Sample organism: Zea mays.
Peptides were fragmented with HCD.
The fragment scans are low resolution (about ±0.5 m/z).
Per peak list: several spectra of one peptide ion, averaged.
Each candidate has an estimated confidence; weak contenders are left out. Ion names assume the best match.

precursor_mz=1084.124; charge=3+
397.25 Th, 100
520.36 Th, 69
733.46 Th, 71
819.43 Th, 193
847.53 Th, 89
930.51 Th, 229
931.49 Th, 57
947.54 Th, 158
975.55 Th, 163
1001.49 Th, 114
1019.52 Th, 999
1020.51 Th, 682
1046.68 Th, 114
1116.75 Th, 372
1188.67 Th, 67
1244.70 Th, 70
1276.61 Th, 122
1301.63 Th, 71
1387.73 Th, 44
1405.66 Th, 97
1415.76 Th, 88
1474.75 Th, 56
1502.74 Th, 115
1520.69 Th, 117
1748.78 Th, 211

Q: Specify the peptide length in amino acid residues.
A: A total of 31 residues.

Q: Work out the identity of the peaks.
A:
520.36,y4
819.43,y7 +EIG
947.54,y8 +Q
1046.68,y9 +V
1276.61,y11 +DD
1405.66,y12 +E
1520.69,y13 +D
1748.78,y15 +PM
975.55,y17^2 +NS
1116.75,y21^2
733.46,b7
847.53,b8 +N
1019.52,b10 +TA
1244.70,b13 +PAG
1301.63,b14 +G
1415.76,b15 +N
1502.74,b16 +S
1001.49,b10-18
1474.75,a16
930.51,b9-18 or y8-17
1020.51,b10+i

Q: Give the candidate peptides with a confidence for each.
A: SRDDTGTNTAPAGGNSPMDEDDVQEIGDEEK
How sure: 0.99

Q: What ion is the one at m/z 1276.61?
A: m/z 1276.61, ion y11, the last 11 residues (DDVQEIGDEEK), charge 1+.

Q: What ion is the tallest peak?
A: The ion at m/z 1019.52 is b10, corresponding to the first 10 residues (SRDDTGTNTA), charge 1+.

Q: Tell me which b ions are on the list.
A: b7, b8, b10, b13, b14, b15 and b16.